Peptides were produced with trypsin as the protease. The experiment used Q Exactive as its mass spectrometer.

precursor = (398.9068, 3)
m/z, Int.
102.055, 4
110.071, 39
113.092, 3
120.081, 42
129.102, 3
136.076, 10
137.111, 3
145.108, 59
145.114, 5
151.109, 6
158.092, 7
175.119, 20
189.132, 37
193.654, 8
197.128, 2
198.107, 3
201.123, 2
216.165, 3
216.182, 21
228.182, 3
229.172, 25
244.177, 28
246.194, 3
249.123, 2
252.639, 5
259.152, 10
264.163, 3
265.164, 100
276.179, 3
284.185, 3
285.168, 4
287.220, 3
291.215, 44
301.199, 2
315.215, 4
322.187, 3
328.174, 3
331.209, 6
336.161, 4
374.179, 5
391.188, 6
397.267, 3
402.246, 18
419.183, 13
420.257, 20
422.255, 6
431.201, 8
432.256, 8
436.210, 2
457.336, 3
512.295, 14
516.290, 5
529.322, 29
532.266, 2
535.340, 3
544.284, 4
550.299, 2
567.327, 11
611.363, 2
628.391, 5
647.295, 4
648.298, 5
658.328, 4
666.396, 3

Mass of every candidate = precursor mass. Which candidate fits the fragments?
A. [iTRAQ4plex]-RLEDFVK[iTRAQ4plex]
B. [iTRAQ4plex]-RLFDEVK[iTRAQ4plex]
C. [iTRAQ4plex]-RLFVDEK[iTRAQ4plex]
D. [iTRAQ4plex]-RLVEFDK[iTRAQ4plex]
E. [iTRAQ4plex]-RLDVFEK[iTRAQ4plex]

It is E, [iTRAQ4plex]-RLDVFEK[iTRAQ4plex]. Matches (b and y ions) = 2 for A, 2 for B, 3 for C, 2 for D and 8 for E.

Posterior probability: 99%
Matched peaks: 102.06 is imm. E | 120.08 is imm. F | 145.11 is tag ion | 151.11 is b1++ | 265.16 is b3++ | 291.22 is y1 | 397.27 is b2-NH3 | 402.25 is y2-H2O | 420.26 is y2 | 512.30 is b3-NH3 | 529.32 is b3 | 550.30 is y3-NH3 | 567.33 is y3 | 611.36 is b4-NH3 | 628.39 is b4 | 666.40 is y4